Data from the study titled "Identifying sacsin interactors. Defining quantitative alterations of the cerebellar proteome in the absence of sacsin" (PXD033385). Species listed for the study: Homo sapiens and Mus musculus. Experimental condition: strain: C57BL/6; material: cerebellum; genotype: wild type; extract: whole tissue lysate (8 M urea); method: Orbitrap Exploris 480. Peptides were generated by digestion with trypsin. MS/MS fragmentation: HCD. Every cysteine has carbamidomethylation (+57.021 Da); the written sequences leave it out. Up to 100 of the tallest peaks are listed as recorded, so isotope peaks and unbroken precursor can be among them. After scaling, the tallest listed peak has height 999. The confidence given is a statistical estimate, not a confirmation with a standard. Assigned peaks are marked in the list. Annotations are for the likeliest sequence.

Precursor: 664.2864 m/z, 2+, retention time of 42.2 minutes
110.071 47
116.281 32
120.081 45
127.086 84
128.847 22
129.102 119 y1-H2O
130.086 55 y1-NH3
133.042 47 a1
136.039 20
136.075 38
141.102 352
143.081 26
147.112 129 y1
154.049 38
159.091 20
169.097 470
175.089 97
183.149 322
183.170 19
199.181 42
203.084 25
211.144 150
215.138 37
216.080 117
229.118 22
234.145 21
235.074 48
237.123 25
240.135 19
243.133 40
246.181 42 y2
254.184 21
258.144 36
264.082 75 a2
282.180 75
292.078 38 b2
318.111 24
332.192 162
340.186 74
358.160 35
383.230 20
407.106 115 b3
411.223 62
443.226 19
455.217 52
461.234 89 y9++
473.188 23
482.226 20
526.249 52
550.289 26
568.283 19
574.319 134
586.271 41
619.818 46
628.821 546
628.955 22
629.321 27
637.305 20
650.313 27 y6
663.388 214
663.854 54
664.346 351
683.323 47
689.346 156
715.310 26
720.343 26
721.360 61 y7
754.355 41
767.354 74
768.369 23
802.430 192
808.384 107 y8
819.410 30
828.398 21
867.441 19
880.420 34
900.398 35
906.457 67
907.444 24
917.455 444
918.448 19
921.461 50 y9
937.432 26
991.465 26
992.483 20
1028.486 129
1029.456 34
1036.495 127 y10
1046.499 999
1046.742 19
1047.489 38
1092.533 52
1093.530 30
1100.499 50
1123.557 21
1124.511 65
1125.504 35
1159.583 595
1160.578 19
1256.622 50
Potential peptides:
1) CMDLSASAMDVK [0.90]
Mods: only the fixed ones
Calculated monoisotopic mass: 1326.5618 Da
Precursor error: -2.7 ppm
Share of listed intensity explained: 12%
Backbone bonds with an ion: 7 of 11
Taxon: Mus musculus
Order not shown by the fragments: C1-M2, S7-D10
Likely also present: APIEDLDLEGQK, charge 2, m/z 664.34; its peaks: b2 169.10 | b3 282.18 | y3 332.19 | b4 411.22 | b5 526.25 | y5 574.32 | y6 689.35 | b7 754.36 | y7 802.43 | b8 867.44 | y8 917.46 | y9 1046.50 | y10 1159.58